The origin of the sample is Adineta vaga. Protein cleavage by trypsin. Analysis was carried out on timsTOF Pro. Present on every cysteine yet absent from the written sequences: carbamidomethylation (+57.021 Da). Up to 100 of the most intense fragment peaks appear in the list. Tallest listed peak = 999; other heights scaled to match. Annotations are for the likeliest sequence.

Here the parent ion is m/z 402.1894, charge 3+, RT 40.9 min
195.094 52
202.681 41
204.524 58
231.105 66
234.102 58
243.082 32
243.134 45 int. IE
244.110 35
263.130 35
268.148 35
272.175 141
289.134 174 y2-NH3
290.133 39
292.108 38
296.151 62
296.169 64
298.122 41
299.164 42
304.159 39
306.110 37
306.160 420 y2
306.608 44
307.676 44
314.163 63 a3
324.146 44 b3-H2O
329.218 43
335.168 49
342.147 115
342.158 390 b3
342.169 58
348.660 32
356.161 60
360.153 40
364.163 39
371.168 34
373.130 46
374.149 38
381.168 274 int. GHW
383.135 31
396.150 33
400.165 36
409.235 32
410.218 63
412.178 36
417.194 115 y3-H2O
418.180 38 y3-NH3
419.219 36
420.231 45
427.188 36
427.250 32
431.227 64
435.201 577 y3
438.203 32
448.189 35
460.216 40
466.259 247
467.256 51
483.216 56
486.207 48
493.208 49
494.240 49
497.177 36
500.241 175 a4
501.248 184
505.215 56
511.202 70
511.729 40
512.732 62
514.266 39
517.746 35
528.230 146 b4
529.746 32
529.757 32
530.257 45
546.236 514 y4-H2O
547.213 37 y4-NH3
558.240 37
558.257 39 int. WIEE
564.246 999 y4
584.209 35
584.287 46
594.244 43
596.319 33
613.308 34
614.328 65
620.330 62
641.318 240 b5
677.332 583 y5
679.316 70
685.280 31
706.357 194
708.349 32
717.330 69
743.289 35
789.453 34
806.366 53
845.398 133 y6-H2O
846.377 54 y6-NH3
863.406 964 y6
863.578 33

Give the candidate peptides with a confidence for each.
FGHWIEEMR
Reliability: 99%

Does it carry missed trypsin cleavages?
No missed sites.

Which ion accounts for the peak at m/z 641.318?
The identity of the m/z 641.318 peak is b5: the first 5 residues (FGHWI), charge 1+.

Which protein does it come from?
Uncharacterized protein (EDS130_LOCUS11964, A0A814KL71, Adineta ricciae), residues 89 to 97; the same sequence is also encoded elsewhere (other genes: 3).